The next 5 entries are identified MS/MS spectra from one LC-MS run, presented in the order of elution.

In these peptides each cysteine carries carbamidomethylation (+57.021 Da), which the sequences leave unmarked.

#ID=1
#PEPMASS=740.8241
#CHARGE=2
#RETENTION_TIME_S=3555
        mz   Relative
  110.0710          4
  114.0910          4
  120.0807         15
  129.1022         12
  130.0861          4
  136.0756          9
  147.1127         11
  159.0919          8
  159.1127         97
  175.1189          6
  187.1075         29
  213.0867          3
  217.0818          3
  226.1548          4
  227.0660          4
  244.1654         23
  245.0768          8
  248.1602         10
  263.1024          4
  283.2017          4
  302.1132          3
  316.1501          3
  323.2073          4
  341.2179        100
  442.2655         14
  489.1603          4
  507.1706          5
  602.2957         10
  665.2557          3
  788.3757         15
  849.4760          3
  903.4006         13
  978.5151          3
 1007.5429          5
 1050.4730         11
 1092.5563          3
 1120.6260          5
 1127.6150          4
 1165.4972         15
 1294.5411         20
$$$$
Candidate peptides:
1. SVEDFDWCTPPK [99%]
Peak identities:
147.1127  y1
244.1654  y2
341.2179  y3
442.2655  y4
602.2957  y5
788.3757  y6
903.4006  y7
1050.4730  y8
1165.4972  y9
1294.5411  y10
187.1075  b2
316.1501  b3
129.1022  y1-H2O
130.0861  y1-NH3
226.1548  y2-H2O
323.2073  y3-H2O
159.1127  a2
217.0818  int. ED-CO
227.0660  int. ED-H2O
245.0768  int. ED
263.1024  int. DF
302.1132  int. DW
507.1706  int. EDFD
120.0807  F immonium
159.0919  W immonium

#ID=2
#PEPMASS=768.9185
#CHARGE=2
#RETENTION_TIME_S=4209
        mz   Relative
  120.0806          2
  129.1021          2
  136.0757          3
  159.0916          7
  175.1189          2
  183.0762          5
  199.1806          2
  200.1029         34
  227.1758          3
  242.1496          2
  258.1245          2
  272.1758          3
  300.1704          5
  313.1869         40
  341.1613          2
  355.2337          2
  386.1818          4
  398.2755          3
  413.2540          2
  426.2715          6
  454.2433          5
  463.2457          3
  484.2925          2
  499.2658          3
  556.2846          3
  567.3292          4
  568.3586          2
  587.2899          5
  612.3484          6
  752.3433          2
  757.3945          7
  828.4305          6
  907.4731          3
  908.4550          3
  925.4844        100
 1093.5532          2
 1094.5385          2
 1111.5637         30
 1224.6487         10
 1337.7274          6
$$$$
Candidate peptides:
1. AQLLWPAGLGGPGGSR [99%]
Peak identities:
175.1189  y1
587.2899  y7
757.3945  y9
828.4305  y10
925.4844  y11
463.2457  y11++
1111.5637  y12
556.2846  y12++
1224.6487  y13
1337.7274  y14
200.1029  b2
313.1869  b3
426.2715  b4
612.3484  b5
907.4731  y11-H2O
908.4550  y11-NH3
454.2433  y11-H2O++
1093.5532  y12-H2O
1094.5385  y12-NH3
183.0762  b2-NH3
398.2755  a4
199.1806  int. LL-CO
227.1758  int. LL
242.1496  int. QL
272.1758  int. LW-CO
300.1704  int. LW
355.2337  int. QLL
413.2540  int. LLW
159.0916  W immonium

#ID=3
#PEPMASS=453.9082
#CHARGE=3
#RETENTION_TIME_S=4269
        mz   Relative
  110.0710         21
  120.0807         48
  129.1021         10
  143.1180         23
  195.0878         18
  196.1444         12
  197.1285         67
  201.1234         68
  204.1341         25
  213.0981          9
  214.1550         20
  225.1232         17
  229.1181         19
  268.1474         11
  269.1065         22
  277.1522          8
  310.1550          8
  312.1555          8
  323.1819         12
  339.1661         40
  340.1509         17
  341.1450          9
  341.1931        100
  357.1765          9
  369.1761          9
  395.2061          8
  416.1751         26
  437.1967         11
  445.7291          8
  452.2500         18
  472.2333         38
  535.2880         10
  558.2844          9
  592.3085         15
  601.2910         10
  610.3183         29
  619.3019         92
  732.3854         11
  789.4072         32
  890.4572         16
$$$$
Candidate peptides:
1. QLDLTGIFMHGK [99%]
Peak identities:
204.1341  y2
341.1931  y3
472.2333  y4
619.3019  y5
310.1550  y5++
732.3854  y6
789.4072  y7
395.2061  y7++
890.4572  y8
445.7291  y8++
357.1765  b3
129.1021  y1-H2O
323.1819  y3-H2O
225.1232  b2-NH3
339.1661  b3-H2O
340.1509  b3-NH3
452.2500  b4-H2O
610.3183  b6-H2O
214.1550  a2
195.0878  int. HG
201.1234  int. LD-CO
229.1181  int. LD
269.1065  int. MH
416.1751  int. FMH
110.0710  H immonium
120.0807  F immonium

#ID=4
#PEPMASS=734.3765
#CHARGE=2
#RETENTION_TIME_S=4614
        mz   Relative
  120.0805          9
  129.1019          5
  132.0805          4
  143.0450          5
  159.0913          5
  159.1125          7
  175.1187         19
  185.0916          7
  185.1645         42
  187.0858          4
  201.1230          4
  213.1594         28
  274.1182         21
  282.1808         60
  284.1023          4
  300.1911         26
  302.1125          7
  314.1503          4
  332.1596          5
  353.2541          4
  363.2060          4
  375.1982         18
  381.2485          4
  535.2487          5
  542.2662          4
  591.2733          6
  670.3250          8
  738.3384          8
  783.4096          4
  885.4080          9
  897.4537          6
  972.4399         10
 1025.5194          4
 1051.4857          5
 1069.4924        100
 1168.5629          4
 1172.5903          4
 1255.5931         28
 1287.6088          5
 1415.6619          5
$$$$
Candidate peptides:
1. VISVPSFFTDAER [99%]
Peak identities:
175.1187  y1
375.1982  y3
591.2733  y5
738.3384  y6
885.4080  y7
972.4399  y8
1069.4924  y9
535.2487  y9++
1168.5629  y10
1255.5931  y11
213.1594  b2
300.1911  b3
1051.4857  y9-H2O
282.1808  b3-H2O
381.2485  b4-H2O
185.1645  a2
185.0916  int. PS
201.1230  int. IS
314.1503  int. PSF-H2O
332.1596  int. PSF
120.0805  F immonium

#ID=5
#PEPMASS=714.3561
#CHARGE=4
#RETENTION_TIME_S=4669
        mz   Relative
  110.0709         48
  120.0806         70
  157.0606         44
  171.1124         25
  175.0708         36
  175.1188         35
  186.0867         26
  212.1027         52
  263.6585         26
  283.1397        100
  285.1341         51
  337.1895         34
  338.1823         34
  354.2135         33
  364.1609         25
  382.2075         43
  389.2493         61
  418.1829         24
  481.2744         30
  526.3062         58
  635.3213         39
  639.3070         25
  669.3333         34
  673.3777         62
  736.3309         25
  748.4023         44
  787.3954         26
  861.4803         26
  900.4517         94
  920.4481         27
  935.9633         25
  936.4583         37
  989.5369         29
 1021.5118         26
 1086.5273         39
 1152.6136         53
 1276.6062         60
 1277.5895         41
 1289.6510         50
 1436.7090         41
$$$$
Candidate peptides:
1. SDPNAVVMGLAPEHFHYQILNQAFR [90%]
Peak identities:
175.1188  y1
635.3213  y5
748.4023  y6
861.4803  y7
989.5369  y8
1152.6136  y9
1289.6510  y10
1436.7090  y11
787.3954  y12++
900.4517  y14++
935.9633  y15++
1086.5273  y18++
175.0708  a2
283.1397  int. PNA
364.1609  int. PEH
382.2075  int. PNAV
481.2744  int. PNAVV
110.0709  H immonium
120.0806  F immonium
936.4583  y15++ 13C

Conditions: Sample origin: Homo sapiens. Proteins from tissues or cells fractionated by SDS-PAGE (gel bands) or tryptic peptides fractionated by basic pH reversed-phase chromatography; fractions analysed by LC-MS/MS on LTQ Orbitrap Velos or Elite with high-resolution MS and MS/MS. Conditions of this sample: clinical group: histologically normal; time: adult; material: B cells; extract: basic reversed-phase peptide fractionation; method: basic reversed-phase fractionation, LTQ Orbitrap Elite; fraction: 05. Peptide fragmentation: HCD.